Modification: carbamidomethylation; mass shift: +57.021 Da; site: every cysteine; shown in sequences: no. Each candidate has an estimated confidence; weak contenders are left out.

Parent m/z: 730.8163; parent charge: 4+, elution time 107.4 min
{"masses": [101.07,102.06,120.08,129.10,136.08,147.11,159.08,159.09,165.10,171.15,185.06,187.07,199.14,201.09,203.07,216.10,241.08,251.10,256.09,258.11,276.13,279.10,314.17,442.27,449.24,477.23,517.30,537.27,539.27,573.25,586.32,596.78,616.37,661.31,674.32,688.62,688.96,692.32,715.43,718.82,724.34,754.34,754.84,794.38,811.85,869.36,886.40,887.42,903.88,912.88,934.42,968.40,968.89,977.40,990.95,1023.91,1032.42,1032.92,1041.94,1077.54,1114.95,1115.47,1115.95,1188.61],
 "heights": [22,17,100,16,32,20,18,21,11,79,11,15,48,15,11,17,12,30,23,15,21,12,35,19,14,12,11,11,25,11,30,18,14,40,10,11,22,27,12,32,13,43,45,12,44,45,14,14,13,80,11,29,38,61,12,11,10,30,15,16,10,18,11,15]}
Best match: VVDYSQFQESDDADEDYGRDSGPPTK
Chance of being right: 99%
Mods: none; Theoretical neutral mass: 2919.2319 Da; Precursor mass error: +1.4 ppm; Explained intensity: 78%; Protein: Nuclear ubiquitous casein and cyclin-dependent kinase substrate 1 (NUCKS1, Q9H1E3); Residues: 10-35; Residues whose order the peaks leave open: S5-Q6, F7-Q8, Y17-D20, S21-G22, P23-T25
Assignments:
147.11,y1
442.27,y4
586.32,y6
1077.54,y10
539.27,y10++
596.78,y11++
661.31,y12++
718.82,y13++
754.34,y14++
811.85,y15++
869.36,y16++
912.88,y17++
977.40,y18++
199.14,b2
314.17,b3
477.23,b4
692.32,b6
129.10,y1-H2O
903.88,y17-H2O++
968.40,y18-H2O++
968.89,y18-NH3++
1032.42,y19-H2O++
1032.92,y19-NH3++
674.32,b6-H2O
171.15,a2
449.24,a4
159.08,int. DA-CO
185.06,int. SD-H2O
187.07,int. DA
203.07,int. SD
216.10,int. SQ
251.10,int. YS
258.11,int. QE
276.13,int. QF
279.10,int. DY
101.07,immonium Q
102.06,immonium E
120.08,immonium F
136.08,immonium Y
754.84,y14++ isotope

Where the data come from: This sample is of Homo sapiens origin. The sample: material: colorectal tissue, microdissected cells (FFPE); clinical group: cancer. The protease used was trypsin. The technique used to fragment the peptides was HCD.